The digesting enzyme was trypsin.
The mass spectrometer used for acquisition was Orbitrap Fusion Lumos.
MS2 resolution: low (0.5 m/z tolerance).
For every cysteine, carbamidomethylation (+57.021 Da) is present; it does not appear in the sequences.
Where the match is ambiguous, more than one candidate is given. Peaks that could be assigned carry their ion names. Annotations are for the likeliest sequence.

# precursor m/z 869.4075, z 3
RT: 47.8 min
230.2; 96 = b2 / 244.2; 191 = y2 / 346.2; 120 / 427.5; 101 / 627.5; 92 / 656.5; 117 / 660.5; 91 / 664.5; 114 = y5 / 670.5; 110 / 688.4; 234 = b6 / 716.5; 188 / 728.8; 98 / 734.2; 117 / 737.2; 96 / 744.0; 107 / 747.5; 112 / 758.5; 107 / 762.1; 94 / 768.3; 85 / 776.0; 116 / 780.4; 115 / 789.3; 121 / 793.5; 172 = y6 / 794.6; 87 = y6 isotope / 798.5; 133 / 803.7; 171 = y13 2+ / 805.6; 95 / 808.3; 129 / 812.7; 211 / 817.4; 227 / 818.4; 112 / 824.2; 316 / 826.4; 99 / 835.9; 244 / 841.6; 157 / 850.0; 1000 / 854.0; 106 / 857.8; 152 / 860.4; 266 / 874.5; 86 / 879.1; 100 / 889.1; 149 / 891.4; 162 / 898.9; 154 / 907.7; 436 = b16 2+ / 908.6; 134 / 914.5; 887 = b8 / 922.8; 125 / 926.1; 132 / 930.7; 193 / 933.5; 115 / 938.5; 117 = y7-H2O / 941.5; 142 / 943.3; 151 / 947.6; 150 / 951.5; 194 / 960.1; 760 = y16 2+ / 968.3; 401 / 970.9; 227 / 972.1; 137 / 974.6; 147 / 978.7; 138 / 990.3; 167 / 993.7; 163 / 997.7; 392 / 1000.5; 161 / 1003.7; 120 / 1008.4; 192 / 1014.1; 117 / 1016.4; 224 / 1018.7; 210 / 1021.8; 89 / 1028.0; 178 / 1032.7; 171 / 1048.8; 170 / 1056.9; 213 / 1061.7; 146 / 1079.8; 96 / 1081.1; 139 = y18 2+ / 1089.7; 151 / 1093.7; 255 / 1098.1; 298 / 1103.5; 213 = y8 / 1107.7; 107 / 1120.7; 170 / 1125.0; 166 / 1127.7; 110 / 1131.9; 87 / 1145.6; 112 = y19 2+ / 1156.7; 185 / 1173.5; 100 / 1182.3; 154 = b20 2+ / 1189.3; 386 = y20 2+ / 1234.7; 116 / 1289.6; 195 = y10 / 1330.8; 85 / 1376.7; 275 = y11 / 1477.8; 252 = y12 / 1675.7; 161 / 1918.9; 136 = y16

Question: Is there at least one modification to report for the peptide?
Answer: Modifications to report: none.

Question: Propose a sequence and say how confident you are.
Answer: TKSEELPESQTSGEFYEKYEPK
ID confidence: confident, 99%

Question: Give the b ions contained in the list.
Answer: b2, b6, b8, b16 and b20.

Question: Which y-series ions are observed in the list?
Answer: y2, y5, y6, y8, y10, y11, y12, y13, y16, y18, y19 and y20.